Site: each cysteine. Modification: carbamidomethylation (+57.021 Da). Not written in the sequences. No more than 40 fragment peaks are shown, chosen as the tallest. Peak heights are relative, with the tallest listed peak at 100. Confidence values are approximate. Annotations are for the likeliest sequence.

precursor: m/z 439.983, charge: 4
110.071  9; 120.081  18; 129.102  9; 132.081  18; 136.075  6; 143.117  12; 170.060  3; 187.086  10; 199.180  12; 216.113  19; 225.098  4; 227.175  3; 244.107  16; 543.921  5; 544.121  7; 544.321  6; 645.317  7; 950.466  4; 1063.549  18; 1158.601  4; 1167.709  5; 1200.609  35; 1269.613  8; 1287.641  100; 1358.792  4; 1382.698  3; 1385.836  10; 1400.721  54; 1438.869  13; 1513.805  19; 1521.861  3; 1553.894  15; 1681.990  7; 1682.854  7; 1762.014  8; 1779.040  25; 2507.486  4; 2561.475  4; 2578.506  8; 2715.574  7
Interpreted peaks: H immonium (110.071) | Y immonium (136.075) | int(IL-CO) (199.180) | a2 (216.113) | int(SH) (225.098) | int(IL) (227.175) | b2 (244.107) | y7 (950.466) | y8 (1063.549) | b10 (1200.609) | y10 (1287.641) | y11 (1400.721) | y12 (1513.805) | y13-NH3 (1682.854)
Peptide: GWILSHLETYRRPE (85%)
Modified residues: none
Chemical formula: C80H121N23O22
Theoretical neutral mass: 1755.9057 Da
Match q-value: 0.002
Protein match: Cytochrome c oxidase subunit 8A, mitochondrial (COX8A, P10176)
Location: 56-69
Stretches of unproven order: G1-W2, S5-H6, E8-Y10, R11-E14

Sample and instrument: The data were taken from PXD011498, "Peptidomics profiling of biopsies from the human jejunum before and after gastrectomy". Sampled organism(s): Homo sapiens. The study asks whether the peptide hormone content of the human jejunum changes after total gastrectomy, which could explain the raised plasma GLP-1 and PYY seen after surgery. Jejunal biopsies taken at surgery were compared with endoscopic biopsies from the same site after surgery, using intact-peptide LC-MS/MS. Conditions of this sample: material: jejunum biopsy tissue; extract: peptides, guanidine HCl homogenate, acetonitrile precipitation, HLB solid phase extraction, reduced and alkylated. These are peptides measured without any protease digest. Analysis was carried out on Q Exactive.